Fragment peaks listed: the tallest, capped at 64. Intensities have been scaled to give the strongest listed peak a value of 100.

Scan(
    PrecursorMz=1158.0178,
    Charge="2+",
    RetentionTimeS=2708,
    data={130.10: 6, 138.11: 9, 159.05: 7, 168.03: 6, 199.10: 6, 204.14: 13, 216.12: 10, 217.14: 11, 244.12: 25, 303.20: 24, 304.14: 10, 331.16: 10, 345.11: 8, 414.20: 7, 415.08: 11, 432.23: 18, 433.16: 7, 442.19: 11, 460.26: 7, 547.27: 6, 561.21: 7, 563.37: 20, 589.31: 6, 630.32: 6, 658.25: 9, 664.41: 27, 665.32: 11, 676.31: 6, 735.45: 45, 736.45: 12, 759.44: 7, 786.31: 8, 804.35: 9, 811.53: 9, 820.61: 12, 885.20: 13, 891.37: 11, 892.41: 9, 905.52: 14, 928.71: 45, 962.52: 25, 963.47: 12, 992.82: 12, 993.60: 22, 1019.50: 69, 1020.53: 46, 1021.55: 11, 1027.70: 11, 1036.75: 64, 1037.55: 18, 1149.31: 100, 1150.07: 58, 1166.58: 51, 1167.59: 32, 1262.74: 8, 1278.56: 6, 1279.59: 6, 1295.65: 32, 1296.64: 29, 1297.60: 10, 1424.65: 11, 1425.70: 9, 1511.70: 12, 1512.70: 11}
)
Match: GWSESEQSEEFGGGIATMERK - 0.99
Modifications: none
Elemental formula: C97H147N27O37S
Precursor mass error: +1.7 ppm
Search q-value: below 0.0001
Source protein: LIM domain and actin-binding protein 1 (Lima1, Q9ERG0)
Position in protein: 613-633
Organism: Mus musculus
What each peak is:
1149.31: precursor-H2O 2+
1019.50: y10
1036.75: y19 2+
1166.58: y11
1020.53: y10 iso1
928.71: y17 2+
735.45: y6
1295.65: y12
1167.59: y11 iso1
1296.64: y12 iso1
664.41: y5
244.12: b2
962.52: y9
303.20: y2 or a3
563.37: y4
432.23: y3
905.52: y8
885.20: y16 2+
1511.70: y14
736.45: y6 iso1
963.47: y9 iso1
820.61: y15 2+
665.32: y5 iso1
1027.70: y19-H2O 2+
442.19: b4-H2O
1424.65: y13
891.37: b8
1512.70: y14 iso1
216.12: a2
331.16: b3
804.35: b7
1425.70: y13 iso1
811.53: y15-H2O 2+
658.25: b6-H2O
786.31: b7-H2O
460.26: b4
159.05: W immonium
414.20: y3-H2O
433.16: y3 iso1
130.10: y1-NH3
1279.59: b11-NH3
547.27: b5
676.31: b6

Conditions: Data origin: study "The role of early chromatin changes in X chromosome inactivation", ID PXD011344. The sample material stems from Mus musculus. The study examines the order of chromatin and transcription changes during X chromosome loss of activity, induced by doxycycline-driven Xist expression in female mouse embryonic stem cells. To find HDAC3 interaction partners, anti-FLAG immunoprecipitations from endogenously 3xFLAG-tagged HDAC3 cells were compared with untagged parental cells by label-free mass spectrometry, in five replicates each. For digestion, trypsin was used. Fragmentation was carried out by HCD, with Orbitrap Fusion as the instrument. Fragment masses are of low resolution, good to about 0.5 m/z.